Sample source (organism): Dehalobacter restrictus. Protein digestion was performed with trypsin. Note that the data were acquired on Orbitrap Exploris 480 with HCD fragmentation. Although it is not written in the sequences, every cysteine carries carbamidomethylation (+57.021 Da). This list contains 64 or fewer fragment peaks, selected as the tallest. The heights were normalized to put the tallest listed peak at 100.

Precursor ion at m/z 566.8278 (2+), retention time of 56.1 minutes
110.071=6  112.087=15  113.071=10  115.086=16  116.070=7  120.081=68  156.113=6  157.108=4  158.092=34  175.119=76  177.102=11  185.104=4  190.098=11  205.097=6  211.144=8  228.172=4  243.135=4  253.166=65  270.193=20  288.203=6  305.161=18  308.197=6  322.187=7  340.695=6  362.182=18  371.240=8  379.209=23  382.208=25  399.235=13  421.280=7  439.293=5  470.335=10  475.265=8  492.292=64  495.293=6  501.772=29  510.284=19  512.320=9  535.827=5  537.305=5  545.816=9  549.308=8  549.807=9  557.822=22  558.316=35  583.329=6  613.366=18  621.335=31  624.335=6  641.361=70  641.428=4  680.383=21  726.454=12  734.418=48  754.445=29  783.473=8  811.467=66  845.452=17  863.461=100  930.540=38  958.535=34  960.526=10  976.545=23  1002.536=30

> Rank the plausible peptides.
1. LRELELGFR (0.99)

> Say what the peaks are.
- y7, 863.461
- y1, 175.119
- b5, 641.361
- immonium F, 120.081
- b7, 811.467
- b2-NH3, 253.166
- y4, 492.292
- y6, 734.418
- a8, 930.540
- p-NH3++, 558.316
- y1-NH3, 158.092
- b8, 958.535
- y5, 621.335
- y8-NH3, 1002.536
- b6, 754.445
- y8-NH3++, 501.772
- b3-NH3, 382.208
- y3, 379.209
- p-H2O++, 557.822
- b2, 270.193
- y8++, 510.284
- y2-NH3, 305.161
- a5, 613.366
- y3-NH3, 362.182
- y7-H2O, 845.452
- immonium R-NH3, 112.087
- b3, 399.235
- a6, 726.454
- int GF-CO, 177.102
- b4, 512.320
- y4-NH3, 475.265
- a7, 783.473
- a3, 371.240
- y2, 322.187
- int GF, 205.097
- b5-NH3, 624.335
- b4-NH3, 495.293
- y1-H2O, 157.108
- int EL, 243.135

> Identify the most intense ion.
The signal at m/z 863.461 is annotated y7: the last 7 residues (ELELGFR), charge 1+.